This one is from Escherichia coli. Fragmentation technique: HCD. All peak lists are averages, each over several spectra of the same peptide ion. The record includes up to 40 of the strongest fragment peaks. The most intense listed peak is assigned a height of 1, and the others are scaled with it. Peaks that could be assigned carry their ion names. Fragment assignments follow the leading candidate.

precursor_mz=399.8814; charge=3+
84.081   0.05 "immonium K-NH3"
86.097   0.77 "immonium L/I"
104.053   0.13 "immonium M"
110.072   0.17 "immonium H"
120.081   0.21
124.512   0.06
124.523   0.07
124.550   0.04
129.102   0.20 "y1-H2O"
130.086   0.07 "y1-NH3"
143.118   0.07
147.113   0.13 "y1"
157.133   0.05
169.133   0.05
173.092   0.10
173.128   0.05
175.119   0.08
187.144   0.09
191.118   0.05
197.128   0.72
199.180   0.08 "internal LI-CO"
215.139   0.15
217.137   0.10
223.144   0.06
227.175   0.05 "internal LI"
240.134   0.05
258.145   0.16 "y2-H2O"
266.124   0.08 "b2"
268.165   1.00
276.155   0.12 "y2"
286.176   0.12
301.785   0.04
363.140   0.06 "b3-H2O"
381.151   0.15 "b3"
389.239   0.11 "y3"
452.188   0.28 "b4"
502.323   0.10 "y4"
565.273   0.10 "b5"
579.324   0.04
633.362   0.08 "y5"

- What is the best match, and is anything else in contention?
  HQDAIMLIEK 99%

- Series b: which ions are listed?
  b2, b3, b4 and b5.

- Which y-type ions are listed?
  y1, y2, y3, y4 and y5.

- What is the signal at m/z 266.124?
  m/z 266.124 is assigned as b2, that is, the first 2 residues (HQ), charge 1+.